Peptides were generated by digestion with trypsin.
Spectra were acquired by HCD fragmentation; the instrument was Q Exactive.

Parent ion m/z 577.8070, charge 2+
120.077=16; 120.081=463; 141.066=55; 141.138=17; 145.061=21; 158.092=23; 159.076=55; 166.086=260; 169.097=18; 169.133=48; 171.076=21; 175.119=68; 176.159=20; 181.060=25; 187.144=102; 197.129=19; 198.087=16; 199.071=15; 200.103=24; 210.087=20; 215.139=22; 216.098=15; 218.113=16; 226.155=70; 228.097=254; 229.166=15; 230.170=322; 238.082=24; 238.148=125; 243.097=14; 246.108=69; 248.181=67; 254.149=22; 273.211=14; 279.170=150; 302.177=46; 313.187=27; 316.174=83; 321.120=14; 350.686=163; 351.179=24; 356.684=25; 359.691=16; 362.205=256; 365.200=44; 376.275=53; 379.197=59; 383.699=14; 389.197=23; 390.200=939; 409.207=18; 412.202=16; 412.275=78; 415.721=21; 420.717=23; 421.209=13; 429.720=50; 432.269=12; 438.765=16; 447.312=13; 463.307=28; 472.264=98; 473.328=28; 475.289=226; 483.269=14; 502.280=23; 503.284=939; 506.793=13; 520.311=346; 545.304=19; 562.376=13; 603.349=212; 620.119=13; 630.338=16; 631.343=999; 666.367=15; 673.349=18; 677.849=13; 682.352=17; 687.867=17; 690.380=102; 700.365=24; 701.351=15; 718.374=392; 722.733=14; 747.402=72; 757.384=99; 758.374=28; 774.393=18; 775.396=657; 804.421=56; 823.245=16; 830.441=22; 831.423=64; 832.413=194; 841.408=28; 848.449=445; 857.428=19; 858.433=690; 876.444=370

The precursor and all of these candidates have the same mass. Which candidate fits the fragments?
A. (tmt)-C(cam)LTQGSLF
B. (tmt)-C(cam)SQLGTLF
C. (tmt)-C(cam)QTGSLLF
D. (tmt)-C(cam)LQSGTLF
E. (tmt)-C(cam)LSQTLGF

Best fit: D

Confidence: very high, 99%
Peak identities: 120.081: Imm-F | 141.066: internal-GT-H2O | 145.061: internal-SG | 159.076: internal-GT | 166.086: y1+ | 187.144: internal-TL-CO | 197.129: internal-TL-H2O | 198.087: internal-QS-H2O | 215.139: internal-TL | 216.098: internal-QS | 228.097: internal-SGT-H2O | 230.170: intact tag | 246.108: internal-SGT | 279.170: y2+ | 362.205: a1+ | 390.200: b1+ | 475.289: a2+ | 503.284: b2+ | 603.349: a3+ | 631.343: b3+ | 690.380: a4+ | 700.365: b4-H2O+ | 701.351: b4-NH3+ | 718.374: b4+ | 747.402: y7-H2O+ | 757.384: b5-H2O+ | 758.374: b5-NH3+ | 775.396: b5+ | 848.449: a6+ | 858.433: b6-H2O+ | 876.444: b6+